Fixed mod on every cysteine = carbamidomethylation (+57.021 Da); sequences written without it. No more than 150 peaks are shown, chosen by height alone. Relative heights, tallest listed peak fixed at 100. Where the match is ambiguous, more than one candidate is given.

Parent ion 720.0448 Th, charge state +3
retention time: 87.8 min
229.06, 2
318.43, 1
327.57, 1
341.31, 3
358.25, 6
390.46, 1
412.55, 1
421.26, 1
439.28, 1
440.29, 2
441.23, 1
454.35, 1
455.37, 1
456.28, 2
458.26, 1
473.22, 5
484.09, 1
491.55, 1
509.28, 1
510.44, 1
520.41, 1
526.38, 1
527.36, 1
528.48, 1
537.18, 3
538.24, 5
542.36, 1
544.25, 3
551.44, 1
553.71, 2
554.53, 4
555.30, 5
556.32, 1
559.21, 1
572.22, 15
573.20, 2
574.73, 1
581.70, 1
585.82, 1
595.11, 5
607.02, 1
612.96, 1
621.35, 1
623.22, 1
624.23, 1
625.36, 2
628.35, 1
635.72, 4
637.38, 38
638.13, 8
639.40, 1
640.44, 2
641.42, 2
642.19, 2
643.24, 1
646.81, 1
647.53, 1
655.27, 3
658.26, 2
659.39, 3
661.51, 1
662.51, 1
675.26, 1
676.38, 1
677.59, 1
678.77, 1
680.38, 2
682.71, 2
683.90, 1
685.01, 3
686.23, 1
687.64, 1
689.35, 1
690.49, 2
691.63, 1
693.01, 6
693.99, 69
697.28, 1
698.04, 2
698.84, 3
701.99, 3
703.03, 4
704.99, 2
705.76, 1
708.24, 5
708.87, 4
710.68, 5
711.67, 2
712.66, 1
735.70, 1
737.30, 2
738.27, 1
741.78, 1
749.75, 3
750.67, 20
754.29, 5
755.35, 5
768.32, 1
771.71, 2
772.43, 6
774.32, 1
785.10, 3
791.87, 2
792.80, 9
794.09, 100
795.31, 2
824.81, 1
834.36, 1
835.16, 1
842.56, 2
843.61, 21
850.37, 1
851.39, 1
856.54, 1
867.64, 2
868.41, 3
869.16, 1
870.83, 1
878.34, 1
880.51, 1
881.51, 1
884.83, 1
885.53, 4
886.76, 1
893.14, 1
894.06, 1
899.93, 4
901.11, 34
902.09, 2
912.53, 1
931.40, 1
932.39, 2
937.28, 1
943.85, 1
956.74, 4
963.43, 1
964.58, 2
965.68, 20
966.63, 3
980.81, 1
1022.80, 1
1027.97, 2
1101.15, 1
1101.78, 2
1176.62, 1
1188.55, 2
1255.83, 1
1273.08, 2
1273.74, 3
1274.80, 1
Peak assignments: 1273.74 y_11, 637.38 y_11^2, 693.99 y_12^2 +I, 750.67 y_13^2 +I, 794.09 y_14^2 +S, 843.61 y_15^2 +V, 901.11 y_16^2 +D, 965.68 y_17^2 +E, 358.25 b_3 +NNE, 473.22 b_4 +D, 572.22 b_5 +V, 659.39 b_6 +S, 772.43 b_7 +I, 885.53 b_8 +I, 555.30 b_5-NH3, 868.41 b_8-NH3, 556.32 b_5-NH3+i, 573.20 b_5+i, 1274.80 y_11+i
Match: NNEDVSIIPPLFTVSVDHR(+6.02)
Est. probability: 99%
Competing matches: nothing close
PTMs: a heavy SILAC label on R19 | Formula: C89[13C]6H150N26O31 | Theoretical neutral mass: 2157.1162 Da | Mass error: -1.7 ppm | Share of listed intensity explained: 60% | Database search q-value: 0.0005 | Precursor neutral mass: 2157.113 Da | Order not fixed by the main ion series: P9-R19

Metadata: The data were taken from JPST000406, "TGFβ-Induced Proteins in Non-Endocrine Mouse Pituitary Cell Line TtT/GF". Sample organism: Mus musculus. Experimental condition: strain: TtT/GF; material: cultured cells; silac mix: vehicle (light) and TGFβ (heavy); fraction: fraction 4. Enzyme: trypsin. The spectra were recorded on LTQ Orbitrap. Fragment tolerance: 0.5 m/z.